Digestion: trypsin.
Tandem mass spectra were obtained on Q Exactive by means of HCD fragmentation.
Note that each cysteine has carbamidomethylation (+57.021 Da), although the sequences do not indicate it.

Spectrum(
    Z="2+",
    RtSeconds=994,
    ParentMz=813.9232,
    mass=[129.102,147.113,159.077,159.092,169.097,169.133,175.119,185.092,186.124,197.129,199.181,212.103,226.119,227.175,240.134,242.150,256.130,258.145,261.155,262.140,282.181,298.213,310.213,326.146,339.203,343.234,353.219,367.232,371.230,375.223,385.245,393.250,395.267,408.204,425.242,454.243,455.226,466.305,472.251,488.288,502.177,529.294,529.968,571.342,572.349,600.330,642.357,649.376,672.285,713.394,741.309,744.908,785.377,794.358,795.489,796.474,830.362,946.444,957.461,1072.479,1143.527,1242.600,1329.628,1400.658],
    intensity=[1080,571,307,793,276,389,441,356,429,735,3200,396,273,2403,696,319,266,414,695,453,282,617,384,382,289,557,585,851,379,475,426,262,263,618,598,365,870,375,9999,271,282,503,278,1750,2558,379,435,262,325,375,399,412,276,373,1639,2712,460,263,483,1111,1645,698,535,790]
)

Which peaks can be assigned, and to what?
y1 +K 147.11, y2 +N 261.16, y4 +PN 472.25, y6 +AV 642.36, y7 +A 713.39, y9 +DE 957.46, y11 +AD 1143.53, y12 +V 1242.60, y13 +S 1329.63, y14 +A 1400.66, b2 +LI 227.18, b3 +A 298.21, b4 +S 385.25, y1-H2O 129.10, y4-H2O 454.24, y4-NH3 455.23, b4-H2O 367.23, b5-H2O 466.31, a2 199.18, AS internal 159.08, VP-CO internal 169.13, VP internal 197.13, PN internal 212.10, ASV-H2O internal 240.13, AAV internal 242.15, ASV internal 258.15, PNN internal 326.15, AAVP internal 339.20, IASV internal 371.23

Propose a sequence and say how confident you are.
LIASVADDEAAVPNNK - 0.99

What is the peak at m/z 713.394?
Peak m/z 713.394 -> y7: the last 7 residues (AAVPNNK), charge 1+.

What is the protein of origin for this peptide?
L-lactate dehydrogenase B chain (Ldhb, P16125), residues 8 to 23.

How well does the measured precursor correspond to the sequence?
The calculated m/z equals 813.9203; accordingly, the error equals +3.6 ppm.